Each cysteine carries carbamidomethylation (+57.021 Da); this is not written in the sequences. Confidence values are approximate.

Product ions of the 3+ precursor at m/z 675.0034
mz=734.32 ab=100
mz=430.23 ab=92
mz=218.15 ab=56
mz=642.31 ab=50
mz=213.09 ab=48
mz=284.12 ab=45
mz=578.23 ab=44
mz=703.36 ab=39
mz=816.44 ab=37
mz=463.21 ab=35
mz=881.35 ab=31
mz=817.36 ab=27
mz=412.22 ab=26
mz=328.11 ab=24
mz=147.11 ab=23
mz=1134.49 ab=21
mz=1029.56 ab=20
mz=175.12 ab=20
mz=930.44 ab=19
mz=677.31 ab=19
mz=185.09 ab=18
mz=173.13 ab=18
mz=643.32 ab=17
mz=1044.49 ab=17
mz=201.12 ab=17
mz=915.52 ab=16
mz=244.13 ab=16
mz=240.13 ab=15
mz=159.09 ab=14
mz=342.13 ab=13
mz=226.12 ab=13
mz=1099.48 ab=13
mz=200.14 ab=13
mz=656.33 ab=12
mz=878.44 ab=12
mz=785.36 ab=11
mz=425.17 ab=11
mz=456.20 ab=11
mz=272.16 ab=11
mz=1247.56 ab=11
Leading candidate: KTSTVGEIVNLM(ox)GVDCQR
Certainty: almost certain, 99%
Mods: oxidation on M12
Error: +0.5 ppm
Explained intensity: 38%
Backbone bonds with an ion: 10 of 17
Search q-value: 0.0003
Fragment annotation:
  175.12 y1
  463.21 y3
  578.23 y4
  677.31 y5
  703.36 b7
  734.32 y6
  816.44 b8
  817.36 y7-CH4SO
  881.35 y7
  915.52 b9
  1029.56 b10
  1044.49 y9-CH4SO

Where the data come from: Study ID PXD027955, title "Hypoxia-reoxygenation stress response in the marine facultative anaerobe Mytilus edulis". Origin (species): Mytilus edulis. Digestive gland mitochondria; Pro-Q Diamond phosphoprotein enrichment; short SDS-PAGE, in-gel reduction, alkylation, trypsin digestion, StageTip cleanup; nano-LC reversed phase ESI-MS/MS on Q Exactive Plus, label-free. Experimental condition: material: digestive gland mitochondria; extract: phosphoprotein enrichment; treatment: hypoxia-reoxygenation (10 min anoxia, 15 min reoxygenation). Protease: trypsin.